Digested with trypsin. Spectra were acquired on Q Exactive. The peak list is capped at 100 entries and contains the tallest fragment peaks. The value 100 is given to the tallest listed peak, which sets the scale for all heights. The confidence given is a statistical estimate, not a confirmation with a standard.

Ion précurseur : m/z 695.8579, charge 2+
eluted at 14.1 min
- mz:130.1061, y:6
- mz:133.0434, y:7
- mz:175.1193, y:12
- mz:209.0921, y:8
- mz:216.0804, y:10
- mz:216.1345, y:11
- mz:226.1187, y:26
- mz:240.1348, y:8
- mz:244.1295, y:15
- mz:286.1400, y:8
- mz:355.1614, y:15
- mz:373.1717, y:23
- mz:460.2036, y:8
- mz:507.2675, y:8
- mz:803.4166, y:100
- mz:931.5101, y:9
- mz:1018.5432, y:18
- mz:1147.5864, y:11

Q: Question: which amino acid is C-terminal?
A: R, that is, arginine.

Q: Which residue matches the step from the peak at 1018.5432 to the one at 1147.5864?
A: Peak-to-peak difference 129.0432; matches glutamate (E), residue mass 129.0426.

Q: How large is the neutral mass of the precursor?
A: Mass (neutral) 1389.701 Da, computed as (m/z − 1.00728) × 2.

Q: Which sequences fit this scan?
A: DKESKPAQGQFR (confidence 99%)

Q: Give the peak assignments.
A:
* 175.12 = y1
* 507.27 = y4
* 803.42 = y7
* 931.51 = y8
* 1018.54 = y9
* 1147.59 = y10
* 244.13 = b2
* 373.17 = b3
* 460.20 = b4
* 226.12 = b2-H2O
* 355.16 = b3-H2O
* 216.13 = a2

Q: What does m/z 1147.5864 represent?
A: mz=1147.5864; ion=y10; description=the last 10 residues (ESKPAQGQFR), charge 1+